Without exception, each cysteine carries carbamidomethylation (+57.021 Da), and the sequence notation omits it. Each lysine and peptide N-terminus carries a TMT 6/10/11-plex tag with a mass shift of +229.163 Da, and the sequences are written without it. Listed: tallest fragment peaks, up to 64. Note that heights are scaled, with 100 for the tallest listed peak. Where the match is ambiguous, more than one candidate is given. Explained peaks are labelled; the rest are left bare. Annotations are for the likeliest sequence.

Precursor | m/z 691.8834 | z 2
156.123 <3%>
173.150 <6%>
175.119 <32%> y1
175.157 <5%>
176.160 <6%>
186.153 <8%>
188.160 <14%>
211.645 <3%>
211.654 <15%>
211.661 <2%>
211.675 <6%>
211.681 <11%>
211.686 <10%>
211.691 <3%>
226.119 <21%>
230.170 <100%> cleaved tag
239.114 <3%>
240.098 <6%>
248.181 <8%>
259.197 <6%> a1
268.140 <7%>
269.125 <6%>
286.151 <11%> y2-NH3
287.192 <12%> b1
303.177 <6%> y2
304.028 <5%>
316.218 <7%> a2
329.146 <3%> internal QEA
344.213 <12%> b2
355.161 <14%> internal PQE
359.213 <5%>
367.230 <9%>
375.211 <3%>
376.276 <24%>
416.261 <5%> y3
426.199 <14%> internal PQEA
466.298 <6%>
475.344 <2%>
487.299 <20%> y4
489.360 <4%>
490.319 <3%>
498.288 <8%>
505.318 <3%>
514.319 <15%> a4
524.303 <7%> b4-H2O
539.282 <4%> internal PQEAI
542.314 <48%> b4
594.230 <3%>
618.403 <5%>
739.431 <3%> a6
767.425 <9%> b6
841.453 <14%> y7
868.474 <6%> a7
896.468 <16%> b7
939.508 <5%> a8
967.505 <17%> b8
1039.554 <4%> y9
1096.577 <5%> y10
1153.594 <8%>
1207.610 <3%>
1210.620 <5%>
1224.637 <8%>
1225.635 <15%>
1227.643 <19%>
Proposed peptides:
#1 GGPTPQEAIQR [99%]
Elemental formula: C56[13C]4H100N17[15N]O19 | Precursor error: +0.4 ppm | Explained intensity: 59% | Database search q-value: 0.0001 | Taxon: Mus musculus

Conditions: Species of origin: Mus musculus. Sample conditions: material: liver. Protease: trypsin. Instrument | Q Exactive HF.